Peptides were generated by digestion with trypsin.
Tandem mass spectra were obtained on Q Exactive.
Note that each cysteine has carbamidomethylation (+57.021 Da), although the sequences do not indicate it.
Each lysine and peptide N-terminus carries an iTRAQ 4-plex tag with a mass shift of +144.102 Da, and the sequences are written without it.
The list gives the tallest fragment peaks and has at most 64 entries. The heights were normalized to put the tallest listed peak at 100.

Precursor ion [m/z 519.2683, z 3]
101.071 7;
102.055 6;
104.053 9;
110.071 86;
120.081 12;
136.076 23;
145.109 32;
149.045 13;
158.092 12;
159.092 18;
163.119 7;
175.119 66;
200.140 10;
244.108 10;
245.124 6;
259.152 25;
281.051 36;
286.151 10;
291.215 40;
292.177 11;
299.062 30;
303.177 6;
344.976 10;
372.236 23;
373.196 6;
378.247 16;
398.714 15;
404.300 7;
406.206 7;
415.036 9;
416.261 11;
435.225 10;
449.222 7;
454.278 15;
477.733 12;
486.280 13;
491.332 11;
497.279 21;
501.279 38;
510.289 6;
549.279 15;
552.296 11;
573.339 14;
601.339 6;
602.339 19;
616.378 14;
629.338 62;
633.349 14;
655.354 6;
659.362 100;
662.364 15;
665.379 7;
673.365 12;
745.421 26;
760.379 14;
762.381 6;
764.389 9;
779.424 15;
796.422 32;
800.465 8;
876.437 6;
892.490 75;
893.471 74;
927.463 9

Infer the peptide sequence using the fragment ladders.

Given a precursor m/z of 519.2683 and a charge of 3+, the neutral mass equals 1554.783 Da.

Reading the y ions from the C-terminus, with water plus a proton (19.018) as the start:
y1 175.119: +156.101 = R
y2 303.177: +128.058 = Q
y3 416.261: +113.084 = L/I
y4 602.339: +186.078 = W
y5 659.362: +57.023 = G
y6 796.422: +137.060 = H
y7 927.463: +131.041 = M
How far from the last y ion to MH+? 628.33 = an unread stretch

The b ions, taken from the N-terminus, build up from a proton (1.007):
b1 259.152: +258.145 = N with the terminal +144.10
b2 372.236: +113.084 = L/I
b3 501.279: +129.043 = E
b4 629.338: +128.059 = Q
b5 760.379: +131.041 = M

The peptide matched here is NLEQMHGWLQR; its mass is calculated as 1554.785 Da. The steps do not tell L from I, so the letters chosen there are not shown by the ladders.

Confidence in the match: 99%
What each peak is: imm Q 101.071 | imm E 102.055 | imm M 104.053 | imm H 110.071 | cleaved tag 145.109 | y1-NH3 158.092 | imm W 159.092 | y1 175.119 | internal GW 244.108 | b1 259.152 | y2-NH3 286.151 | y2 303.177 | b2 372.236 | y6²⁺ 398.714 | y3 416.261 | b6²⁺ 449.222 | b7²⁺ 477.733 | b3 501.279 | a4 601.339 | y4 602.339 | b4 629.338 | y5 659.362 | b5 760.379 | y6 796.422 | y7 927.463